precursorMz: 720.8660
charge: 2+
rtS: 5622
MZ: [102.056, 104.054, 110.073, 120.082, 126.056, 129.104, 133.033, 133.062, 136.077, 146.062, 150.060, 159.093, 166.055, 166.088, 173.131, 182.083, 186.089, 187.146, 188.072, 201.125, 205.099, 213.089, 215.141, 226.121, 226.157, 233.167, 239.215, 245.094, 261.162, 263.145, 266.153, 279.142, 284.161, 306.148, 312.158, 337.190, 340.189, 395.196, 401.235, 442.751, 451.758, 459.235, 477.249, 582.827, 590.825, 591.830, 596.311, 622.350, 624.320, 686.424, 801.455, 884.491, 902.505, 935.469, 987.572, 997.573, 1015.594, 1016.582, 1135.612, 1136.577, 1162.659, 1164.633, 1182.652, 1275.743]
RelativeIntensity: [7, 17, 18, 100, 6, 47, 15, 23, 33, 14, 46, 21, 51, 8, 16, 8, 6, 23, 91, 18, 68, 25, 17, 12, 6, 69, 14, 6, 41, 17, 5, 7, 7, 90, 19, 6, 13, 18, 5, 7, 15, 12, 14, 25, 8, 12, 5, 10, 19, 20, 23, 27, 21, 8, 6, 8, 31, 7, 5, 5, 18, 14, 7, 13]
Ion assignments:
y1 205.099
y2 306.148
b2 186.089
b4 477.249
b5 624.320
b8 935.469
b4-H2O 459.235
internal PDV 312.158
imm. F 120.082
imm. Y 136.077
imm. W 159.093
Proposed peptide: ANKYFPDVTVTW
Confidence: confident
Modified residues: none; Molecular formula: C69H97N15O19; Bonds covered: 6 of 11; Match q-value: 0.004; Neutral mass: 1439.717 Da; Peptide ends: one end was not made by the enzyme; Order not fixed by the main ion series: A1-N2, K3-Y4, P6-V8, T9-V10

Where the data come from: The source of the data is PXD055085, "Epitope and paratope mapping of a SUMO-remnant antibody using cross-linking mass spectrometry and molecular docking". The sample comes from Oryctolagus sp. 'Rabbit_OD'. Sample details: material: purified SUMO-remnant antibody; treatment: cross-linked with NQTGG peptide (DSS). Digestion protease: chymotrypsin.